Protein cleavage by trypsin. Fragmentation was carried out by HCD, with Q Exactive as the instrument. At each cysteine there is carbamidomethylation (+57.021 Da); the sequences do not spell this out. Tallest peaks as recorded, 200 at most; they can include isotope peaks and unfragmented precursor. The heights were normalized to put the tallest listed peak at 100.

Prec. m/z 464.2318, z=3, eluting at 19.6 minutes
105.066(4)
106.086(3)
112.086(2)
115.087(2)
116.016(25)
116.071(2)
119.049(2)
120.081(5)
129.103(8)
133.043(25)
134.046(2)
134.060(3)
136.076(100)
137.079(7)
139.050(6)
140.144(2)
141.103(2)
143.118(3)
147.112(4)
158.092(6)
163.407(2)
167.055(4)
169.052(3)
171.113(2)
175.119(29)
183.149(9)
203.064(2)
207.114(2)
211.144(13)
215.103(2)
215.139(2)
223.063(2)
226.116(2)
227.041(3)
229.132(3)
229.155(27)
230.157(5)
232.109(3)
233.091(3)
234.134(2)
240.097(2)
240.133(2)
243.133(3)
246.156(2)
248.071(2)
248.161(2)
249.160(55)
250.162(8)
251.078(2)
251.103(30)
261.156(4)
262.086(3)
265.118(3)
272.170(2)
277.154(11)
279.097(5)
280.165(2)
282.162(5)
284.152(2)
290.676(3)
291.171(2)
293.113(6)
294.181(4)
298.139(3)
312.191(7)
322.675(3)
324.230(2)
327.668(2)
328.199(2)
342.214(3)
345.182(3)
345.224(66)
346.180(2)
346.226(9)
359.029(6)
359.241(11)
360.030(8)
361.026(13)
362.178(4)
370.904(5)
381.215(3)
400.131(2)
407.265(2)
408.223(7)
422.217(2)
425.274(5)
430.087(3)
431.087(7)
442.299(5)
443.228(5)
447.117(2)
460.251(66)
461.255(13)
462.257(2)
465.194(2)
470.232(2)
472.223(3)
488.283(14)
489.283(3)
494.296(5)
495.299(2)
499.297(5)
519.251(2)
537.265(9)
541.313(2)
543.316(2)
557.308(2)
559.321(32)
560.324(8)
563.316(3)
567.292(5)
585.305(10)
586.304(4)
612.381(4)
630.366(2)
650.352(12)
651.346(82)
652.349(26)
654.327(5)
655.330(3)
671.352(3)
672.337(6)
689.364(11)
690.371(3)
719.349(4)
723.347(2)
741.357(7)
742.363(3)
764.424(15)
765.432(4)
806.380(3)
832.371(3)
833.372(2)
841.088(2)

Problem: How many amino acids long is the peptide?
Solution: It contains 12 residues.

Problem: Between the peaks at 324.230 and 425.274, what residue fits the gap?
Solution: The distance between the peaks is 101.044, which fits the residue mass of threonine (T), 101.048.

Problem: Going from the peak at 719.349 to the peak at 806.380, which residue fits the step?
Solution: A residue mass of 87.032, that of serine (S), matches the observed gap of 87.031.

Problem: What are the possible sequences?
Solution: IPITCSCVDGIR
Confidence in the match: 99%
Alternative assignments: -

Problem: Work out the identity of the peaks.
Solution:
  112.086 immonium R-NH3
  133.043 immonium C(cam)
  134.046 immonium C(cam) isotope
  158.092 y1-NH3
  175.119 y1
  183.149 a2
  211.144 b2
  280.165 y5++
  294.181 int PIT-H2O
  312.191 int PIT
  324.230 b3
  328.199 y3-NH3
  345.224 y3
  346.226 y3 isotope
  407.265 b4-H2O
  425.274 b4
  443.228 y4-NH3
  460.251 y4
  461.255 y4 isotope
  462.257 y4 2nd isotope
  472.223 int PITC
  541.313 y5-H2O
  557.308 a5
  559.321 y5
  560.324 y5 isotope
  567.292 b5-H2O
  585.305 b5
  586.304 b5 isotope
  654.327 b6-H2O
  655.330 b6-H2O isotope
  672.337 b6
  719.349 y6
  806.380 y7
  832.371 b7
  833.372 b7 isotope

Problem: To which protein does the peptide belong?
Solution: LysM domain-containing GPI-anchored protein 1 (LYM1, Q93ZH0, Arabidopsis thaliana), residues 94 to 105; the same sequence is also encoded elsewhere (other genes: 3).

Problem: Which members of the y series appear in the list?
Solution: y1, y3, y4, y5, y6 and y7.